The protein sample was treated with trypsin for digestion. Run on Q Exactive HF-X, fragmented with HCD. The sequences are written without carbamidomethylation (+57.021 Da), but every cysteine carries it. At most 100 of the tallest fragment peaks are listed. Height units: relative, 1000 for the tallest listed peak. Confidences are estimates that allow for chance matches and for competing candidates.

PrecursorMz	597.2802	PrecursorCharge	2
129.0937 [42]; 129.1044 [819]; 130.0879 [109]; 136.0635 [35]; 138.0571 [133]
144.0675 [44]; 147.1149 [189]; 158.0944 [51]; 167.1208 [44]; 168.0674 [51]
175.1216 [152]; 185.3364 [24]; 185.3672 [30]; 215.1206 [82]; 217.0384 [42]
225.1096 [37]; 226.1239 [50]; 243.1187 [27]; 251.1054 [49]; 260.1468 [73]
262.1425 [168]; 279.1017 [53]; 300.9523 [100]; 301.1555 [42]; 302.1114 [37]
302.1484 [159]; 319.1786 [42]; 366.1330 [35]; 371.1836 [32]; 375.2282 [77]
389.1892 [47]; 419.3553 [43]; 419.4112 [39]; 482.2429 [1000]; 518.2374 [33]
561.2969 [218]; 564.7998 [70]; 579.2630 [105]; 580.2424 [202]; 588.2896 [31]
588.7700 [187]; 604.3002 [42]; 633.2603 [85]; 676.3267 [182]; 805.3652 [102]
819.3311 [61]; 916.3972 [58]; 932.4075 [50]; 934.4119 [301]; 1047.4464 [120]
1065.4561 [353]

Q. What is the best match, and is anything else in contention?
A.
  KMEEN[+0.9840]GELDK, 99%

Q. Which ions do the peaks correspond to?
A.
129.1044,y1-H2O
130.0879,y1-NH3
147.1149,y1
243.1187,b2-NH3
260.1468,b2
262.1425,y2
371.1836,b3-H2O
375.2282,y3
389.1892,b3
518.2374,b4
561.2969,y5
588.7700,precursor-NH3++
633.2603,b5
676.3267,y6
805.3652,y7
819.3311,b7
916.3972,y8-H2O
932.4075,b8
934.4119,y8
1047.4464,b9
1065.4561,y9

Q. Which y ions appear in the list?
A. y1, y2, y3, y5, y6, y7, y8 and y9.

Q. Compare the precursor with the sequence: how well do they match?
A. The calculated m/z is 597.2714, so the error is +14.8 ppm.

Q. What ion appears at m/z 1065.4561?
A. Identity of m/z 1065.4561: y9 - the last 9 residues (MEENGELDK), charge 1+.

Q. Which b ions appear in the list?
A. b2, b3, b4, b5, b7, b8 and b9.